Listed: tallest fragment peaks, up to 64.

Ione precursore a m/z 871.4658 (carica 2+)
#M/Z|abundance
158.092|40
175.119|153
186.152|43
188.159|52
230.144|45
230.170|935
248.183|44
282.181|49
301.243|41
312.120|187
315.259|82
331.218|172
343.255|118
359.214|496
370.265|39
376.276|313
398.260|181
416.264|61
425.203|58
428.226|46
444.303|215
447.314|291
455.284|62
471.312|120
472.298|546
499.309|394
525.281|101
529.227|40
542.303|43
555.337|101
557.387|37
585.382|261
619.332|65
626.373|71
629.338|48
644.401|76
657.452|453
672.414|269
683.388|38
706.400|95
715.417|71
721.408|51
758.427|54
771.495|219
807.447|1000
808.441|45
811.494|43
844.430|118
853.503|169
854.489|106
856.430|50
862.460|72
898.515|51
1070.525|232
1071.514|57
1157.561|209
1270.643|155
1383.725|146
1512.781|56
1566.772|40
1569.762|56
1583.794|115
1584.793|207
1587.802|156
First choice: [TMT6plex]-EILSPESQSPNGVR - confident, 99%
Modifications: a TMT 6/10/11-plex tag on the N-terminus; Intensity explained: 44%; Bond coverage: 8 of 13; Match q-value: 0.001; Protein match: Ribosomal RNA processing protein 1 homolog B (Rrp1b, Q91YK2); Location: 152-165; Taxon: Mus musculus; Order not fixed by the main ion series: P5-E6, S7-Q8, P10-V13
Assigned peaks: [(158.09, "y1-17"), (175.12, "y1"), (230.17, "intact tag"), (331.22, "a1"), (359.21, "b1"), (428.23, "y4-17"), (444.30, "a2"), (472.30, "b2"), (525.28, "y5-17"), (529.23, "internal PESQS"), (542.30, "y5"), (557.39, "a3"), (585.38, "b3"), (629.34, "y6"), (672.41, "b4"), (844.43, "y8"), (862.46, "precursor-18^2"), (898.52, "b6"), (1070.53, "y10"), (1157.56, "y11"), (1270.64, "y12"), (1383.73, "y13")]

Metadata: The study covers Homo sapiens and Mus musculus. The study identifies ubiquitination substrates of the E3 ligase TRIM2 with ubiquitin-specific proximity labelling and TMT proteomics in transfected HEK293-T cells, maps TMEM106B ubiquitination sites and interactors, and profiles the full proteome of wild type versus TRIM2/TRIM3 double knockout mouse stem cell-derived neurons. The sample: method: TMT isobaric labelling, high pH reversed-phase fractionation, nanoLC-MS/MS DDA; fraction: fraction 7. The protease here was trypsin. The experiment used HCD for fragmentation.